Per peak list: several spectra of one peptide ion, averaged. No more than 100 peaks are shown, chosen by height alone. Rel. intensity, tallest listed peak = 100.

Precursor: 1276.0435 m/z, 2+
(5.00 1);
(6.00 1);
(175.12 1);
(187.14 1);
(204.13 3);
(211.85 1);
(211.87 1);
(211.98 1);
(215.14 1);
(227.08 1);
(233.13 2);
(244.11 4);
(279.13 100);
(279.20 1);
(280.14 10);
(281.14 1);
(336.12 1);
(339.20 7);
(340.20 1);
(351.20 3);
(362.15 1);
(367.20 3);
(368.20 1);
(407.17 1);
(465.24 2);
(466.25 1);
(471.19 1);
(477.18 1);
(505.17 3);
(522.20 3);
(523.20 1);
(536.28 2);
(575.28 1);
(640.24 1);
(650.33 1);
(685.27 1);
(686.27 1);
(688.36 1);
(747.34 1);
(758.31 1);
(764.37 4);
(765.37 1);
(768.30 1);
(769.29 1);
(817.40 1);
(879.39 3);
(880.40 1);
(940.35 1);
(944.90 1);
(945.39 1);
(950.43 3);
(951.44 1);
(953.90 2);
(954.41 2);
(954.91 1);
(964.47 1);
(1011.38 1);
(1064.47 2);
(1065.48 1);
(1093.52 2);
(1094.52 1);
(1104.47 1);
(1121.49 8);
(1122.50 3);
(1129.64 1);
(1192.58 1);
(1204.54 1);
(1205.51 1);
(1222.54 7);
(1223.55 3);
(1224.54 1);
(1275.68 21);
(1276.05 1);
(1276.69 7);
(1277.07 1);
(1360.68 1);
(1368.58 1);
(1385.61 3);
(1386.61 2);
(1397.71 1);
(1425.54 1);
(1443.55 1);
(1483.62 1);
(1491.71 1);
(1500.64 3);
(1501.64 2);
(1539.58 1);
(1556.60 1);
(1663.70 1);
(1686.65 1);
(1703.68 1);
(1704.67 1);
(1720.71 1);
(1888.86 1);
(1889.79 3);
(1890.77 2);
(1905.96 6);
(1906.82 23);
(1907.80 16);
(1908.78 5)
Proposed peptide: WDEK[hydroxyisobutyryl]WGYDYTGNADNNANFGK
Est. probability: 99%
Elemental formula: C114H151N29O39
Monoisotopic mass: 2550.0724 Da
Intensity explained: 25%
From protein: Maltoporin (lamB, P02943)
Assignments: 204.13 = y2+ | 336.12 = internal-GYD | 351.20 = y3+ | 407.17 = internal-WGY | 465.24 = y4+ | 466.25 = y4+ M+1 | 522.20 = internal-WGYD | 523.20 = internal-WGYD M+1 | 536.28 = y5+ | 650.33 = y6+ | 747.34 = y7-NH3+ | 764.37 = y7+ | 765.37 = y7+ M+1 | 879.39 = y8+ | 880.40 = y8+ M+1 | 944.90 = y17-H2O++ | 945.39 = y17-NH3++ | 950.43 = y9+ | 951.44 = y9+ M+1 | 953.90 = y17++ | 954.41 = y17++ M+1 | 954.91 = y17++ M+2 | 1064.47 = y10+ | 1065.48 = y10+ M+1 | 1104.47 = y11-NH3+ | 1121.49 = y11+ | 1122.50 = y11+ M+1 | 1204.54 = y12-H2O+ | 1205.51 = y12-NH3+ | 1222.54 = y12+ | 1223.55 = y12+ M+1 | 1224.54 = y12+ M+2 | 1276.05 = p++ | 1368.58 = y13-NH3+ | 1385.61 = y13+ | 1386.61 = y13+ M+1 | 1483.62 = y14-NH3+ | 1500.64 = y14+ | 1501.64 = y14+ M+1 | 1663.70 = y15+ | 1703.68 = y16-NH3+ | 1704.67 = y16-NH3+ M+1 | 1720.71 = y16+

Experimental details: organism=Escherichia coli. Method used for fragmentation: HCD.